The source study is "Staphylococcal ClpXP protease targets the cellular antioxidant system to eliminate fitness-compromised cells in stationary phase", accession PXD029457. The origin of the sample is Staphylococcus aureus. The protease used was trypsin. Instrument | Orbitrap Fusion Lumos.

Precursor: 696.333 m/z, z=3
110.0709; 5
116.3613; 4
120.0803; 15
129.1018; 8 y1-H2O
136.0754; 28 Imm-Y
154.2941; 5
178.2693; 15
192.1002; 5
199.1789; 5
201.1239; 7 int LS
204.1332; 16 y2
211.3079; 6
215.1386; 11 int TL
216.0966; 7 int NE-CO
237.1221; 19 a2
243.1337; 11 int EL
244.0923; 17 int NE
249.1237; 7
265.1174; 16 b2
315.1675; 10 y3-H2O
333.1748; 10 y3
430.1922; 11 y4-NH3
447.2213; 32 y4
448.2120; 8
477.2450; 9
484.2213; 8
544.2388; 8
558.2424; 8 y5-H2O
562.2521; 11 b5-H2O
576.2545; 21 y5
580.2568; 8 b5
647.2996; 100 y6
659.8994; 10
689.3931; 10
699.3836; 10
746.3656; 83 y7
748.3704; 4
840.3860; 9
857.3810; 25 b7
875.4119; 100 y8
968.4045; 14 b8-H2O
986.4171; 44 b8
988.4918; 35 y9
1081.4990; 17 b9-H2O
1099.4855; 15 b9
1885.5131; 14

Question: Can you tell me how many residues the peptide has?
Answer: A total of 18 residues.

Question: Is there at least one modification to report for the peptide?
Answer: None to report.

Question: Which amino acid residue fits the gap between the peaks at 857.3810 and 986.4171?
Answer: That is a gap of 129.0361, so it matches glutamate (E) (residue mass 129.0426).

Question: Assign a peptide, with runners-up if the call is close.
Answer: YTLSDYNELIEVAENEGK
Conf.: very strong, 99%

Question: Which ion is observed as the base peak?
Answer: m/z 647.2996 = y6; the last 6 residues (AENEGK), charge 1+.

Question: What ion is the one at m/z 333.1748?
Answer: The peak at m/z 333.1748 belongs to y3, i.e. the last 3 residues (EGK), charge 1+.

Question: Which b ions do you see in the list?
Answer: b2, b5, b7, b8 and b9.

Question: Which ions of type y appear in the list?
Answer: y2, y3, y4, y5, y6, y7, y8 and y9.